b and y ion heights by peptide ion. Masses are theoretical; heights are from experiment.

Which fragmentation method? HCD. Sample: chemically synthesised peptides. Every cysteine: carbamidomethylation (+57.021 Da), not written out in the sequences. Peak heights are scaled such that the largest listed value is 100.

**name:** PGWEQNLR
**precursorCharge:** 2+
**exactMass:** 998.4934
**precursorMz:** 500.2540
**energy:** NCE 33
#ProductMz  rel_int  ion
155.081  30  b2
175.119  21  y1
288.203  7  y2
341.161  11  b3
402.246  11  y3
423.217  6  y6^2
470.203  8  b4
530.305  31  y4
659.347  51  y5
845.426  43  y6
902.448  100  y7

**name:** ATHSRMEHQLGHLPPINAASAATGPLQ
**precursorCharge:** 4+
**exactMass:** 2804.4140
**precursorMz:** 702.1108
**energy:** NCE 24
#ProductMz  rel_int  ion
147.076  100  y1
173.092  2  b2
260.160  8  y2
357.213  36  y3
397.183  1  b4
414.235  30  y4
475.717  1  b8^2
500.249  3  b13^3
515.282  21  y5
532.600  5  b14^3
539.746  2  b9^2
564.951  1  b15^3
586.320  9  y6
596.288  2  b10^2
602.646  6  b16^3
640.660  34  b17^3
657.357  3  y7
664.339  70  b18^3
688.018  44  b19^3
693.328  14  b12^2
708.039  2  y21^3
717.029  33  b20^3
740.708  8  b21^3
744.389  5  y8
749.870  37  b13^2
764.387  19  b22^3
798.069  9  b23^3
798.397  21  b14^2
815.426  3  y9
817.077  14  b24^3
849.428  11  b25^3
878.450  3  y25^3
887.122  3  b26^3
903.465  13  b16^2
960.487  11  b17^2
996.005  10  b18^2
1031.524  14  b19^2
1075.040  4  b20^2
1110.558  6  b21^2
1146.077  7  b22^2
1196.601  4  b23^2
1225.111  16  b24^2
1498.733  2  b13

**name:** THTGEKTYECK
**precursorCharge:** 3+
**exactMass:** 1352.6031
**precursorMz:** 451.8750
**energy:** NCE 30
#ProductMz  rel_int  ion
147.113  19  y1
239.114  100  b2
300.128  5  y4^2
307.143  69  y2
340.162  9  b3
350.652  6  y5^2
397.183  6  b4
436.186  24  y3
507.732  10  y8^2
526.226  20  b5
558.255  56  y9^2
599.249  57  y4
700.297  41  y5